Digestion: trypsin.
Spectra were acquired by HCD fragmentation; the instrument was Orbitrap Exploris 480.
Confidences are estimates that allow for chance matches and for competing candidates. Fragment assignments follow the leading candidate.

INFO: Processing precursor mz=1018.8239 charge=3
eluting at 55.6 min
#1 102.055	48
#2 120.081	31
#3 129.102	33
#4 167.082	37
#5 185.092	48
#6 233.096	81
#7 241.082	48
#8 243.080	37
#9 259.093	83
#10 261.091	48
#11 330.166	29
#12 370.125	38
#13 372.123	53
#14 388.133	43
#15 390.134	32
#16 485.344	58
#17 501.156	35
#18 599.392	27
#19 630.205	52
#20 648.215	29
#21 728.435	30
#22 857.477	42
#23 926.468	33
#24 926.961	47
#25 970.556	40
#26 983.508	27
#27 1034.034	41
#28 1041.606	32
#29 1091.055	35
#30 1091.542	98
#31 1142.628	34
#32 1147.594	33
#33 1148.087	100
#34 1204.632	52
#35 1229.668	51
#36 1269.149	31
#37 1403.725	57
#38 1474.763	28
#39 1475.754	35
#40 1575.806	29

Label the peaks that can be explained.
485.344 -> y4, 599.392 -> y5, 728.435 -> y6, 857.477 -> y7, 970.556 -> y8, 1041.606 -> y9, 1142.628 -> y10, 1229.668 -> y11, 1403.725 -> y12, 1474.763 -> y13, 1575.806 -> y14, 926.468 -> y16²⁺, 1091.055 -> y19²⁺, 1147.594 -> y20²⁺, 261.091 -> b2, 390.134 -> b3, 648.215 -> b5, 129.102 -> y1-H2O, 243.080 -> b2-H2O, 372.123 -> b3-H2O, 501.156 -> b4-H2O, 630.205 -> b5-H2O, 102.055 -> a1, 233.096 -> a2, 241.082 -> internal EE-H2O, 259.093 -> internal EE, 330.166 -> internal LDT, 370.125 -> internal EEE-H2O, 388.133 -> internal EEE, 120.081 -> F immonium, 1475.754 -> y13+i

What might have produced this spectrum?
  EMEEELLDTLFETAC(pam)STALEENPKLK [90%]

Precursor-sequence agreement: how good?
The computed m/z is 1018.8226; the error is therefore +1.2 ppm.

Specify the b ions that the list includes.
b2, b3 and b5.

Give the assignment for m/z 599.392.
The ion y5 gives the peak at m/z 599.392; it corresponds to the last 5 residues (NPKLK), charge 1+.